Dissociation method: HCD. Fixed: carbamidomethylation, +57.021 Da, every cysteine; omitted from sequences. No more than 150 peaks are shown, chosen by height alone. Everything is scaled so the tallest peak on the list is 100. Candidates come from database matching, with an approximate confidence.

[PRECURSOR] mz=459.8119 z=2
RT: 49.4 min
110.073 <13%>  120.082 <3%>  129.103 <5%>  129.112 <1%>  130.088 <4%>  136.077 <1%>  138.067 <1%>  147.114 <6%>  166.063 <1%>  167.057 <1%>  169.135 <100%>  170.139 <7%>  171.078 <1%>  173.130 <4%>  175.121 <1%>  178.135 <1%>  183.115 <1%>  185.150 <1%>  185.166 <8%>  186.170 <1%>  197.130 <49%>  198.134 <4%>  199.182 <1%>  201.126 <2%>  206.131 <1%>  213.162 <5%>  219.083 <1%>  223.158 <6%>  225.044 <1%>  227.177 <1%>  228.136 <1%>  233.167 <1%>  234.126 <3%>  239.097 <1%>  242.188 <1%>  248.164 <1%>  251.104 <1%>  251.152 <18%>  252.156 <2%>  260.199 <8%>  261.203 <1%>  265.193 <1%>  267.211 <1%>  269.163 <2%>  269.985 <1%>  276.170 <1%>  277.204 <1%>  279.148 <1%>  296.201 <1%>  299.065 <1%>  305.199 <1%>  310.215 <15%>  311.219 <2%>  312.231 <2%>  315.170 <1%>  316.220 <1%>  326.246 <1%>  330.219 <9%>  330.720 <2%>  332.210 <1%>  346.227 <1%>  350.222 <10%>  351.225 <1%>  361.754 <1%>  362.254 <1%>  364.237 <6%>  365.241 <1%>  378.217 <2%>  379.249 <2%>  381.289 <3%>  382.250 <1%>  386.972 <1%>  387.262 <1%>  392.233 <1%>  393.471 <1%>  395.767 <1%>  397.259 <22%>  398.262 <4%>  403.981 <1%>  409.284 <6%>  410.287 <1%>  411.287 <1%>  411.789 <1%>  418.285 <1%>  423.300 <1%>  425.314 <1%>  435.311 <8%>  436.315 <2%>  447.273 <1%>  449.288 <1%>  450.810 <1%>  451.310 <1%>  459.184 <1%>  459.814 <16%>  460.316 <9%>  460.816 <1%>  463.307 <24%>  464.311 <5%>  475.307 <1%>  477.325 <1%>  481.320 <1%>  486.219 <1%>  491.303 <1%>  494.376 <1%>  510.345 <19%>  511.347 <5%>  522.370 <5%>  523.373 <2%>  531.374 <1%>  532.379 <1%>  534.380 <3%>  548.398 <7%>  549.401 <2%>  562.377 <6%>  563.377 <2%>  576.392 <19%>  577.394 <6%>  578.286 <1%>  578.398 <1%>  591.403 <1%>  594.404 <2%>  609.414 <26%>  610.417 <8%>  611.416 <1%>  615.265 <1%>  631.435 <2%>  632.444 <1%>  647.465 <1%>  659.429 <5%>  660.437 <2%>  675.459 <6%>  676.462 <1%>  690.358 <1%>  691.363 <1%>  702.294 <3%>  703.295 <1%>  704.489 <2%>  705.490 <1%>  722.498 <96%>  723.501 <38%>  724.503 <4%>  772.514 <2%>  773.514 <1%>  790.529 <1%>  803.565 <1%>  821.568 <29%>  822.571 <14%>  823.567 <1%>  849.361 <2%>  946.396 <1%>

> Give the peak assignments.
y1 147.114, y2 260.199, y3 397.259, y4 510.345, y5 609.414, y6 722.498, y6²⁺ 361.754, y7 821.568, b2 197.130, b3 310.215, b4 409.284, b5 522.370, b6 659.429, b6²⁺ 330.219, b7 772.514, y1-H2O 129.103, y1-NH3 130.088, y2-H2O 242.188, y3-H2O 379.249, a2 169.135, a4 381.289, a5 494.376, a6 631.435, precursor-H2O²⁺ 450.810, precursor²⁺ 459.814, int VL-CO 185.166, int VL 213.162, int LH-CO 223.158, int LH 251.152, int VLV 312.231, int LVL 326.246, int VLH 350.222, int LHL 364.237, int VLVL 425.314, int LVLH 463.307, imm H 110.073, a2 iso1 170.139, int VL-CO iso1 186.170, b2 iso1 198.134, int LH iso1 252.156, y2 iso1 261.203, b3 iso1 311.219, b6²⁺ iso1 330.720, int VLH iso1 351.225, y6²⁺ iso1 362.254, int LHL iso1 365.241, y3 iso1 398.262, b4 iso1 410.287, b4 iso2 411.287, precursor-H2O²⁺ iso1 451.310, precursor²⁺ iso1 460.316, precursor²⁺ iso2 460.816, int LVLH iso1 464.311, y4 iso1 511.347, b5 iso1 523.373, y5 iso1 610.417, y5 iso2 611.416, a6 iso1 632.444, b6 iso1 660.437, y6 iso1 723.501, y6 iso2 724.503, b7 iso1 773.514, y7 iso1 822.571, y7 iso2 823.567

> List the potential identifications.
PVLVLHLK
ID confidence: high, 99%

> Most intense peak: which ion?
The annotation at m/z 169.135 is a2, which stands for the first 2 residues (PV), charge 1+, minus CO.